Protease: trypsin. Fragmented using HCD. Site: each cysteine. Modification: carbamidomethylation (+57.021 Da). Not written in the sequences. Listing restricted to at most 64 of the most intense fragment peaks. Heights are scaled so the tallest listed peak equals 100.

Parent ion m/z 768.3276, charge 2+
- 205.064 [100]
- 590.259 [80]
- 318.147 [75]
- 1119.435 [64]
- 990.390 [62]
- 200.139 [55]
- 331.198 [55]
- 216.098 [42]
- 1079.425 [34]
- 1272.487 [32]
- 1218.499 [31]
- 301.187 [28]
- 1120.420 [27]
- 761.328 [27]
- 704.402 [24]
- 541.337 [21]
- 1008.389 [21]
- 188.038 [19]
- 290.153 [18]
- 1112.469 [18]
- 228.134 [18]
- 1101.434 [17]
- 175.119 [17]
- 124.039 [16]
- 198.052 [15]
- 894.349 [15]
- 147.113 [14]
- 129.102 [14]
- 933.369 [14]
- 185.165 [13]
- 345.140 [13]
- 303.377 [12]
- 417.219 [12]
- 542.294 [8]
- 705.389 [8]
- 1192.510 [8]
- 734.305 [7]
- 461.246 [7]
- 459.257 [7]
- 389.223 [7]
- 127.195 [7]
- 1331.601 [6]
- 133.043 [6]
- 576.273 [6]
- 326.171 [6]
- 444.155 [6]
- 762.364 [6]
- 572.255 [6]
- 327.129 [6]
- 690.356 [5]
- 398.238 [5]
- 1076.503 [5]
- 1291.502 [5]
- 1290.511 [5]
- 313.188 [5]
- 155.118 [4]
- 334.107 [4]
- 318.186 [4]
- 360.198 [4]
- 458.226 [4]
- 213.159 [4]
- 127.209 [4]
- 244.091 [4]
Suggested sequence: GM(ox)IVEGGDGNPGCEK
Confidence: 99%
Close rivals: none in contention
PTMs: oxidation on M2; Molecular formula: C60H98N18O25S2; Matched intensity: 49%; Observed mass: 1534.641 Da; Peptide ends: one end was not made by the enzyme; Order taken from the database: G1-M2, G7-D8, G9-N10, P11-E14
Identified fragments: 129.10 y1-H2O, 133.04 Imm-C(cam), 147.11 y1, 185.17 int IV-CO, 205.06 b2, 213.16 int IV, 244.09 int EGG, 290.15 a3, 318.15 b3, 389.22 a4, 417.22 b4, 444.16 int PGCE, 572.26 y5-H2O, 590.26 y5, 761.33 y7, 933.37 y9, 990.39 y10, 1101.43 y11-H2O, 1119.44 y11, 1218.50 y12, 1331.60 y13